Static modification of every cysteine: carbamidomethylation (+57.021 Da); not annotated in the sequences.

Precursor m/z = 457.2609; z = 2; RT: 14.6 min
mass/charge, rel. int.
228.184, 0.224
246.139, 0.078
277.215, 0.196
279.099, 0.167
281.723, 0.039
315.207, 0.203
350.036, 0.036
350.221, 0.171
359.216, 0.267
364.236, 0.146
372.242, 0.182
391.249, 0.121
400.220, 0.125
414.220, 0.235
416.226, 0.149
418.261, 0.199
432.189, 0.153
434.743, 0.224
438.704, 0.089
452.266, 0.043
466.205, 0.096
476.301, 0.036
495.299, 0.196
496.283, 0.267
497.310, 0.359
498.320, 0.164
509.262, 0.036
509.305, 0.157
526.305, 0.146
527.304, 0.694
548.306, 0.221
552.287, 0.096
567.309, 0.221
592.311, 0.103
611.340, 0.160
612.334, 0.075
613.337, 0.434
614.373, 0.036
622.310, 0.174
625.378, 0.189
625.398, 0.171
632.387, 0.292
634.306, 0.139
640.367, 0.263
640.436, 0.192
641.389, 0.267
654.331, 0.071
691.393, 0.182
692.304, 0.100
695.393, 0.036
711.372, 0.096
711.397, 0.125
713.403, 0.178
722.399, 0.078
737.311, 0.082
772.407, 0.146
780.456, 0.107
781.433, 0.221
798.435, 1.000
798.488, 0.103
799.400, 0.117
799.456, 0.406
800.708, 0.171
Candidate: unassigned
Precursor neutral mass: 912.507 Da

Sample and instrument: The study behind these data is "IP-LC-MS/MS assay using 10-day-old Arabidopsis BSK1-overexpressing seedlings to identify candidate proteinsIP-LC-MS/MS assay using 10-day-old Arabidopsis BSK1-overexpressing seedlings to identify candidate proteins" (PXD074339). Sample: Arabidopsis thaliana. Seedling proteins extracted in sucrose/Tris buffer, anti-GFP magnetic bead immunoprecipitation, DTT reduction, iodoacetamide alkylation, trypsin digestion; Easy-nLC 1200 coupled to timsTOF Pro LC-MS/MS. Digest: trypsin. Instrument: timsTOF Pro (fragmentation by CID).